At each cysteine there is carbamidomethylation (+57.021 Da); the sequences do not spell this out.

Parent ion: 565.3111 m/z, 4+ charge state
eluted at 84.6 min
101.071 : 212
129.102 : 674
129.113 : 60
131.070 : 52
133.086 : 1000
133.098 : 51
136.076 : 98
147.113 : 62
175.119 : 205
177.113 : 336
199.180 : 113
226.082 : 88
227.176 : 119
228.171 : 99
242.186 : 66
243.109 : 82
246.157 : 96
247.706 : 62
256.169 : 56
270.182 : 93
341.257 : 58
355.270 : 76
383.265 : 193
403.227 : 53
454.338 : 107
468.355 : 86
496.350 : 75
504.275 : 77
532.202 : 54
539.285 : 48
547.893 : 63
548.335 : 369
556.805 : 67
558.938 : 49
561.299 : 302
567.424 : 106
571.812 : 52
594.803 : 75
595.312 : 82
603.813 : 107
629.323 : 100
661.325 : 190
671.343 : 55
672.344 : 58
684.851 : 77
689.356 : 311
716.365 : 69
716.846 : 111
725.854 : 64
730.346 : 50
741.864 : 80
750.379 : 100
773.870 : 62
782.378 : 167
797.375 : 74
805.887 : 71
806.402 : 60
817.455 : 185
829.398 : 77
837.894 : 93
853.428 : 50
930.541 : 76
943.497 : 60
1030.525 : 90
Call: VKLLIQNQDEM[Oxidation]LKQGTLDR (confidence 0.99)
Monoisotopic mass: 2257.2100 Da
Mass error: +2.3 ppm
Intensity explained: 40%
Source protein: ADP,ATP carrier protein 2 (PET9, P18239)
Order not shown by the fragments: V1-K2, N7-Q8, L17-D18
Fragment ions:
* 175.119 = y_1
* 403.227 = y_3
* 504.275 = y_4
* 561.299 = y_5
* 689.356 = y_6
* 817.455 = y_7
* 930.541 = y_8
* 539.285 = y_9++
* 603.813 = y_10++
* 661.325 = y_11++
* 782.378 = y_13++
* 228.171 = b_2
* 341.257 = b_3
* 454.338 = b_4
* 567.424 = b_5
* 671.343 = y_6-H2O
* 672.344 = y_6-NH3
* 571.812 = y_10-CH4SO++
* 594.803 = y_10-H2O++
* 629.323 = y_11-CH4SO++
* 716.846 = y_12-NH3++
* 750.379 = y_13-CH4SO++
* 773.870 = y_13-NH3++
* 837.894 = y_14-NH3++
* 355.270 = int. KLL
* 468.355 = int. KLLI
* 101.071 = Q immonium
* 129.113 = R immonium

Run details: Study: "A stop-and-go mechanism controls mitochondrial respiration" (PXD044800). Organism: Saccharomyces cerevisiae. Sample details: material: mitochondria. The proteins were cleaved with trypsin. The peptides were measured on Orbitrap Exploris 480.